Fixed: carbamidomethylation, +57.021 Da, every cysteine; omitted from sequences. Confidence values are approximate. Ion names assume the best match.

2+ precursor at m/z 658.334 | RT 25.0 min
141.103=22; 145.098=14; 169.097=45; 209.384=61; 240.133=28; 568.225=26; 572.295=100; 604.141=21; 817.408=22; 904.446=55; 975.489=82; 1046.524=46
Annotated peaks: 141.10 = internal AP-CO | 145.10 = a2 | 169.10 = internal AP | 240.13 = internal APA | 572.30 = y11++ | 817.41 = y7 | 904.45 = y8 | 975.49 = y9 | 1046.52 = y10
Sequence: TAPAASSQADIQR
Posterior probability: 0.90
Formula: C53H90N18O21; Calculated monoisotopic mass: 1314.6528 Da; Organism: Amycolatopsis mediterranei; Neutral mass: 1314.653 Da

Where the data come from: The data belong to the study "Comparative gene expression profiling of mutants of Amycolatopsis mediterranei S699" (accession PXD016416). The material is from Amycolatopsis mediterranei S699. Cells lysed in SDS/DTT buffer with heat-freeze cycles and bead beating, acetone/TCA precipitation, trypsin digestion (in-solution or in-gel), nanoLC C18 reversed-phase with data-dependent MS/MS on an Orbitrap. The sample: material: cells. The sample was digested using trypsin. For these measurements the instrument was Q Exactive.